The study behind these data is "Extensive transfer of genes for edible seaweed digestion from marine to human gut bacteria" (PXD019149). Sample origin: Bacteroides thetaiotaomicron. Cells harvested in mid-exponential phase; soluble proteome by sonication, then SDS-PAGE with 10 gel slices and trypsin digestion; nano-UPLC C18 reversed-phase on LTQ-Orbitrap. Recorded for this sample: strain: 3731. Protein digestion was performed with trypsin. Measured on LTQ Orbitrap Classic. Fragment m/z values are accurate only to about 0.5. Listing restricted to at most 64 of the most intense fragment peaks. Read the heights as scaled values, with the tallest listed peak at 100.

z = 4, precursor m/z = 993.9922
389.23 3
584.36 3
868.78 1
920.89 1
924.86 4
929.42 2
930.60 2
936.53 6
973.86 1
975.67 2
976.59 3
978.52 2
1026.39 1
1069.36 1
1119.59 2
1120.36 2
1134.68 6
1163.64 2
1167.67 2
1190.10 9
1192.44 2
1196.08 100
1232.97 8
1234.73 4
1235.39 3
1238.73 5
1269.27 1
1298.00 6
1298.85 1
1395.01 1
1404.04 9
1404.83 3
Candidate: M(ox)LQPSPVERIPDGPTTPEVAYQMVKDETFAQTQPR
Conf.: highly likely
PTMs: oxidation on M1
Elemental formula: C173H274N46O57S2
Error: -0.0 ppm
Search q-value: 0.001
Measured neutral mass: 3971.940 Da
Residues the ladder does not order: M1-Q3, P4-I10, P11-D12, G13-K25, D26-Q33, P34-R35
Explained peaks: 389.23 b(3) | 584.36 b(10)^2 | 936.53 y(25)^3 | 1167.67 b(10) | 1192.44 y(10) | 1196.08 y(32)^3 | 1234.73 b(33)^3 | 1298.00 y(23)^2 | 1404.04 y(25)^2